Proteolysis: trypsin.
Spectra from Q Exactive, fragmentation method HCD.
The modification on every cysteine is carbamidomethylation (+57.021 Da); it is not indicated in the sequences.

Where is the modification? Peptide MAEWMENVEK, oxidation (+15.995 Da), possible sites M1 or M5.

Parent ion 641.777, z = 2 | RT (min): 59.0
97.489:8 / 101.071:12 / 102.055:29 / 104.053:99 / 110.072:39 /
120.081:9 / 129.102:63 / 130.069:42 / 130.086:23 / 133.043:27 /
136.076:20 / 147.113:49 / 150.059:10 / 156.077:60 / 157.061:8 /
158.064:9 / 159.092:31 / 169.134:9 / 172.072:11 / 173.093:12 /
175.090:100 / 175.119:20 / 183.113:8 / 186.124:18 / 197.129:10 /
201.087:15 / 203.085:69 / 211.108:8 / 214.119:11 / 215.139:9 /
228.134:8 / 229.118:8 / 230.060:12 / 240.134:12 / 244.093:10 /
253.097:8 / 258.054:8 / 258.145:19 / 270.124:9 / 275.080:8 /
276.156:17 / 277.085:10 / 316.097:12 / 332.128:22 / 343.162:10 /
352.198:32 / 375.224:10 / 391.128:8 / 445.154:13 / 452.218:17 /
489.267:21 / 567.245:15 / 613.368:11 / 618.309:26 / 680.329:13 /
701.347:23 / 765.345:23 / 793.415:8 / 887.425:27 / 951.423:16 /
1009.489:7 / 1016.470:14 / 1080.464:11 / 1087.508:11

M5 bears the modification, and the peptide is MAEWM[Oxidation]ENVEK. Placement on M5 fits b2 at 203.085, b3 at 332.128 and y6 at 765.345; placement on M1 does not.

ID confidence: firm, 99%
Assignments: [(102.055, "imm E"), (104.053, "imm M"), (129.102, "y1-H2O"), (130.086, "y1-NH3"), (147.113, "y1"), (159.092, "imm W"), (173.093, "int AE-CO"), (175.090, "a2"), (186.124, "int NV-CO"), (201.087, "int AE"), (203.085, "b2"), (211.108, "int VE-H2O"), (214.119, "int NV"), (229.118, "int VE"), (244.093, "int EN"), (258.145, "y2-H2O"), (276.156, "y2"), (277.085, "int M[Oxidation]E"), (332.128, "b3"), (343.162, "int ENV"), (375.224, "y3"), (391.128, "int M[Oxidation]EN"), (489.267, "y4"), (567.245, "y9-H2O++"), (618.309, "y5"), (701.347, "y6-CH4SO"), (765.345, "y6"), (887.425, "y7-CH4SO"), (951.423, "y7"), (1016.470, "y8-CH4SO"), (1080.464, "y8"), (1087.508, "y9-CH4SO")]